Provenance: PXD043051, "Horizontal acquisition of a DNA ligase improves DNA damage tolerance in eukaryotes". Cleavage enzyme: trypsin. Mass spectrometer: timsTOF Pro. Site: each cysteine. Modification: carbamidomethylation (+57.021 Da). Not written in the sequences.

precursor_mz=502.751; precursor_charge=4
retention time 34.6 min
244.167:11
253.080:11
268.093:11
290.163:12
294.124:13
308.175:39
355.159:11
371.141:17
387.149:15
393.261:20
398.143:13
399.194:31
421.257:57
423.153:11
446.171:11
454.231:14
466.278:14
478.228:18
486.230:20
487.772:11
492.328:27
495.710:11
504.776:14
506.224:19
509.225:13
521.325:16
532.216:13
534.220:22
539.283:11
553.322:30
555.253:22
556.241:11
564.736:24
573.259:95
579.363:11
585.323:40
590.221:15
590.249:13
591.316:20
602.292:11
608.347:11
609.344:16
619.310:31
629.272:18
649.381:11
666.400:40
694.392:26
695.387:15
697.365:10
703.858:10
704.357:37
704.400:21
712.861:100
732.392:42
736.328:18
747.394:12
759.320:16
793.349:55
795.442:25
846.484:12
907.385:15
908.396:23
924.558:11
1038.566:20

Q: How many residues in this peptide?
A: 17 residues long.

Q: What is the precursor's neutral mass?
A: The value is 2006.975 Da, the product of (m/z − 1.00728) and 4.

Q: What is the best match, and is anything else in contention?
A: IIKDDFLQQNGYSSHDK, probability 99%

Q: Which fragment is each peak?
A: 399.194 y3 +HDK, 486.230 y4 +S, 573.259 y5 +S, 736.328 y6 +Y, 793.349 y7 +G, 907.385 y8 +N, 585.323 b5, 732.392 b6 +F, 555.253 y5-H2O, 556.241 y5-NH3, 509.225 y9-H2O(2+), 704.400 a6, 506.224 int. KDDF

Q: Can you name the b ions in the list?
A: b5 and b6.

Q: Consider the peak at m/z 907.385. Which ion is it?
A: m/z 907.385 corresponds to y8, i.e. the last 8 residues (NGYSSHDK), charge 1+.

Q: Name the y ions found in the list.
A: y3, y4, y5, y6, y7 and y8.